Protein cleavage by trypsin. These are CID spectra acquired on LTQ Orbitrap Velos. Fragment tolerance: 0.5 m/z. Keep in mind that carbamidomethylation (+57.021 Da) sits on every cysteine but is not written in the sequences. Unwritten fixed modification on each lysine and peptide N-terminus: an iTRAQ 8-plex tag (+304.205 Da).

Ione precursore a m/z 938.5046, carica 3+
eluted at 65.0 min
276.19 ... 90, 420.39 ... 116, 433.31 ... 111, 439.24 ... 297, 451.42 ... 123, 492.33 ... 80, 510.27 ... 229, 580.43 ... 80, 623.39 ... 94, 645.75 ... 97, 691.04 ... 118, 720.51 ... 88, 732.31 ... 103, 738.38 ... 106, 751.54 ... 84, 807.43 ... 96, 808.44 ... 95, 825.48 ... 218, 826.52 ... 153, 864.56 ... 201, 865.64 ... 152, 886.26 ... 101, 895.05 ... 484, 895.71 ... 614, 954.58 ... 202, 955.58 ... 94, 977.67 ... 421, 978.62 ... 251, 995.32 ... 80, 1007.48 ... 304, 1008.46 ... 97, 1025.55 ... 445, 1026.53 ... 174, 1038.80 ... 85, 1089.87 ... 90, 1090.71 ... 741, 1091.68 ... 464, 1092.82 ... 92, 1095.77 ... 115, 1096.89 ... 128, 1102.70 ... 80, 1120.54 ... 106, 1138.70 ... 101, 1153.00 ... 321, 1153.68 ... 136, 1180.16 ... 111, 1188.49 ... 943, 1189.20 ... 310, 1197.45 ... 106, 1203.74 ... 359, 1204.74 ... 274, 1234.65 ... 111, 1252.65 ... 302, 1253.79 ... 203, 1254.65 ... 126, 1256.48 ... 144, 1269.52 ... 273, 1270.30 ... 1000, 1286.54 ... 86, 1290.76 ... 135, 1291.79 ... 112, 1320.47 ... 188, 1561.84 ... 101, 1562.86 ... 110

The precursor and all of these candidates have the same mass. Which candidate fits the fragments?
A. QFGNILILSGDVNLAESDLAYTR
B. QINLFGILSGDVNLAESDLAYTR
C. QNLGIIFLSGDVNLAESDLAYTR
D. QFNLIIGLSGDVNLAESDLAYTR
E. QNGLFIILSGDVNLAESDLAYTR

Answer: A

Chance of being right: 99%
Peak annotations: 276.19 y2 | 433.31 b1 | 439.24 y3 | 492.33 y4-H2O | 510.27 y4 | 580.43 b2 | 623.39 y5 | 720.51 y6-H2O | 738.38 y6 | 751.54 b4 | 807.43 y7-H2O | 825.48 y7 | 864.56 b5 | 886.26 b14-H2O(2+) | 895.05 b14(2+) | 954.58 y8 | 955.58 y8 iso1 | 977.67 b6 | 978.62 b6 iso1 | 995.32 b16(2+) | 1007.48 y9-H2O | 1008.46 y9-H2O iso1 | 1025.55 y9 | 1026.53 y9 iso1 | 1038.80 b17(2+) | 1090.71 b7 | 1091.68 b7 iso1 | 1120.54 y10-H2O | 1138.70 y10 | 1153.00 b19(2+) | 1188.49 b20(2+) | 1203.74 b8 | 1204.74 b8 iso1 | 1234.65 y11-H2O | 1252.65 y11 | 1253.79 y11 iso1 | 1290.76 b9 | 1291.79 b9 iso1 | 1320.47 b22(2+) | 1561.84 b12 | 1562.86 b12 iso1